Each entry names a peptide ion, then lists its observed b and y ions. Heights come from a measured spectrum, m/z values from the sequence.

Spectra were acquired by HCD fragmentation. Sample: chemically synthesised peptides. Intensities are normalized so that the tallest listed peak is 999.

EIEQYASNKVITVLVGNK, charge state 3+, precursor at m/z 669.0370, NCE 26
147.113 59 y1
243.134 206 b2
261.156 29 y2
318.177 176 y3
365.727 59 y7 2+
372.177 59 b3
417.246 264 y4
422.269 29 y8 2+
530.330 353 y5
532.256 29 b9 2+
581.791 59 b10 2+
592.872 29 y11 2+
629.398 147 y6
636.388 206 y12 2+
671.906 529 y13 2+
730.446 793 y7
734.336 29 b6
753.438 705 y14 2+
817.467 294 y15 2+
843.530 529 y8
872.978 176 b16 2+
881.989 999 y16 2+
938.531 59 y17 2+
942.598 118 y9
1162.574 59 b10

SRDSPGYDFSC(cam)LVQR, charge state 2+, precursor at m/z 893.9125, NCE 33
175.119 609 y1
244.140 160 b2
303.178 140 y2
359.167 649 b3
402.246 80 y3
446.199 220 b4
513.220 70 b9 2+
515.330 50 y4
600.274 40 b6
636.751 60 b11 2+
671.316 260 y11 2+
675.361 100 y5
693.293 40 b12 2+
762.393 130 y6
850.396 60 y14 2+
878.364 999 b8
909.461 979 y7
1024.488 170 y8
1112.464 50 b10
1187.551 70 y9
1244.573 150 y10
1272.495 80 b11
1341.626 410 y11
1385.579 110 b12
1428.658 290 y12
1484.647 110 b13
1543.685 150 y13
1612.706 120 b14

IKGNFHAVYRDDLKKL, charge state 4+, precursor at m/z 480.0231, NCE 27
132.102 70 y1
242.186 50 b2
260.197 110 y2
349.193 70 b6 2+
384.711 20 b7 2+
388.292 20 y3
453.258 40 y11 3+
472.905 30 b12 3+
501.376 40 y4
502.281 40 y12 3+
525.801 20 y8 2+
540.295 20 y13 3+
553.298 90 b14 3+
559.302 999 y14 3+
575.335 50 y9 2+
595.997 90 b15 3+
602.000 909 y15 3+
610.854 160 y10 2+
679.383 60 y11 2+
708.855 100 b12 2+
752.917 20 y12 2+
765.397 10 b13 2+
829.444 30 b14 2+
838.449 30 y14 2+

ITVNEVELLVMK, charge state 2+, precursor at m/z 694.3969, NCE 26
147.113 120 y1
215.139 609 b2
278.153 300 y2
377.222 220 y3
490.306 100 y4
537.797 60 y9 2+
557.293 120 b5
587.331 230 y10 2+
603.390 120 y5
637.855 130 y11 2+
732.432 579 y6
831.501 609 y7
960.543 360 y8
1074.586 999 y9
1110.641 70 b10
1173.655 789 y10
1274.702 280 y11

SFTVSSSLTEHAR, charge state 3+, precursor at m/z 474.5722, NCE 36
175.119 290 y1
192.111 40 y3 2+
235.108 370 b2
246.156 190 y2
307.156 100 y5 2+
336.155 120 b3
363.698 60 y6 2+
383.215 500 y3
407.214 90 y7 2+
450.730 120 y8 2+
494.246 170 y9 2+
512.258 400 y4
543.781 30 y10 2+
613.305 999 y5
726.389 410 y6
813.421 460 y7
900.453 320 y8
987.485 949 y9
1086.554 30 y10

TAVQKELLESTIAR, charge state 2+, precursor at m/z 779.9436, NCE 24
272.160 200 b3
400.219 200 b4
547.320 200 y5
644.367 599 y11 2+
657.357 200 b6
676.362 400 y6
693.901 799 y12 2+
770.441 400 b7
789.446 400 y7
883.525 200 b8
902.531 599 y8
1031.573 999 y9
1159.668 599 y10

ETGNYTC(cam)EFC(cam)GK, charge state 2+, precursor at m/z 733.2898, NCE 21
147.113 30 y1
204.134 230 y2
231.098 90 b2
288.119 20 b3
364.165 280 y3
402.162 80 b4
511.233 240 y4
532.712 70 y8 2+
565.225 150 b5
589.734 30 y9 2+
618.245 190 y10 2+
640.276 180 y5
666.273 40 b6
668.768 100 y11 2+
800.307 539 y6
826.304 20 b7
901.354 999 y7
955.346 30 b8
1064.418 330 y8
1102.415 30 b9
1178.460 60 y9
1235.482 210 y10
1262.445 30 b10